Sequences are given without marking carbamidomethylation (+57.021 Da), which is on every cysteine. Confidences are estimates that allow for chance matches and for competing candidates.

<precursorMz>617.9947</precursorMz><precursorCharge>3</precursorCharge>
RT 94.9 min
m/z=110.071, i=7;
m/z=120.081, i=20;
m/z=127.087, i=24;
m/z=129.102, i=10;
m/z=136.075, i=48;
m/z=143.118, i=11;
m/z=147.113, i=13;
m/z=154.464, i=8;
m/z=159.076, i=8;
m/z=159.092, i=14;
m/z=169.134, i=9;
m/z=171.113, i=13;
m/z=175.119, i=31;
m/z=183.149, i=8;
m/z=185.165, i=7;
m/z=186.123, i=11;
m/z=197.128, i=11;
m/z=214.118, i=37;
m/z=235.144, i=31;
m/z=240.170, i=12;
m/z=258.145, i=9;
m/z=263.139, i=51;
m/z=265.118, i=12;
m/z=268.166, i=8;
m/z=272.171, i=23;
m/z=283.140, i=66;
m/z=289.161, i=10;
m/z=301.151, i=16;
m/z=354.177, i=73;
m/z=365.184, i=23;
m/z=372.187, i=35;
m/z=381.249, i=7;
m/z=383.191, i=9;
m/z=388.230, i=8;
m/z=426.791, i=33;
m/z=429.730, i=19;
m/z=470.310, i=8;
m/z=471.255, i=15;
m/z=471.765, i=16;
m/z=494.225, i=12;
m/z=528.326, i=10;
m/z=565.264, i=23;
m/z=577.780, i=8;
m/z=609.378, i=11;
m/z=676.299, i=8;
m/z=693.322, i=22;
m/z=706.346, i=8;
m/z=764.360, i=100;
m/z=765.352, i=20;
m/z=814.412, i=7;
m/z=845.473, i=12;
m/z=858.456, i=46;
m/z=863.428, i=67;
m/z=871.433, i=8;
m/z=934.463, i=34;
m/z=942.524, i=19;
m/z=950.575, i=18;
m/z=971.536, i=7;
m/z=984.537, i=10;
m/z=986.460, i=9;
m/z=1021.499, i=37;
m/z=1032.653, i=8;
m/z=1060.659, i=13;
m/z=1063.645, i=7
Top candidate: VAPVLAFPADGPNNTVGGR
Match confidence: strong
Monoisotopic mass: 1850.9639 Da | Precursor error: -0.9 ppm | Explained intensity: 11% | Cleavages seen: 9 of 18 | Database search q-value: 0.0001 | Order not shown by the fragments: V1-A2, V4-F7, P8-A9, P12-T15
Ion assignments: 175.119 -> y1 | 289.161 -> y3 | 388.230 -> y4 | 814.412 -> y8 | 871.433 -> y9 | 986.460 -> y10 | 577.780 -> y12^2 | 171.113 -> b2 | 268.166 -> b3 | 143.118 -> a2 | 240.170 -> a3 | 120.081 -> F immonium

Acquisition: The proteins underwent trypsin digestion. Fragmentation | HCD.